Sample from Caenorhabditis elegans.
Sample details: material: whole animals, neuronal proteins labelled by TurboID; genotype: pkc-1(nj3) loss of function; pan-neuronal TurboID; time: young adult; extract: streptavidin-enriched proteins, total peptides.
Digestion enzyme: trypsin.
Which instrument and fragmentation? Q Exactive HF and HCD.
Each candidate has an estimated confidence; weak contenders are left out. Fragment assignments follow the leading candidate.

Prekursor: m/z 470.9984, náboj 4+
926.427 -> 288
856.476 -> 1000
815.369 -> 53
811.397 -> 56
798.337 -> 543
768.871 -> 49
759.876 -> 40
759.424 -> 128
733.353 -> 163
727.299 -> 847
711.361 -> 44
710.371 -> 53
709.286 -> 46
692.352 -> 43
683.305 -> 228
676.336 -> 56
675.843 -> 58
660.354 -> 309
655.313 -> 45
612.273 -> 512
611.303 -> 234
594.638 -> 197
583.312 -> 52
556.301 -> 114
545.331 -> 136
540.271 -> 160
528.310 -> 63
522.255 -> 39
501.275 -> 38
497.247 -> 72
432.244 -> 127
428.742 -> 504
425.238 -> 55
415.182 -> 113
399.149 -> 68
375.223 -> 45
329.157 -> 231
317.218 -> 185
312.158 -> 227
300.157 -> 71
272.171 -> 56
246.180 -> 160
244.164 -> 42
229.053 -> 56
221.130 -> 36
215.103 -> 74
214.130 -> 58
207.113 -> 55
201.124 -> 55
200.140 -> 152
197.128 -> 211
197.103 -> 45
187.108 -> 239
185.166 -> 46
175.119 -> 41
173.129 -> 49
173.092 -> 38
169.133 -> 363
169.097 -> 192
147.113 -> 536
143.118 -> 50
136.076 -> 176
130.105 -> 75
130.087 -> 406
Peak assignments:
| m/z | ion |
|---|---|
| 856.48 | y8 |
| 147.11 | y1 |
| 428.74 | y8²⁺ |
| 130.09 | y1-NH3 |
| 169.13 | int(PV-CO) |
| 660.35 | y6 |
| 187.11 | a2 |
| 611.30 | int(PVDLDA) |
| 329.16 | int(DGR) |
| 312.16 | int(PVD) |
| 197.13 | int(PV) |
| 594.64 | y17³⁺ |
| 317.22 | y3 |
| 246.18 | y2 |
| 200.14 | int(AK) |
| 545.33 | y5 |
| 759.42 | y7 |
| 432.24 | y4 |
| 556.30 | y16³⁺ |
| 415.18 | int(DLDA) |
| 215.10 | b2 |
| 300.16 | int(LDA) |
| 399.15 | int(PGEN(deam)) |
| 528.31 | y10²⁺ |
| 214.13 | int(GR) |
| 425.24 | int(PVDL) |
| 522.26 | b15³⁺ |
Top hit: VDGRPGEN(deam)AKPVDLDAVK (0.90)
Theoretical neutral mass: 1879.9640 Da; Error: +0.3 ppm; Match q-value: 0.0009; Protein match: Pyruvate carboxylase 1 (pyc-1, O17732); Taxon: Caenorhabditis elegans; Measured neutral mass: 1879.964 Da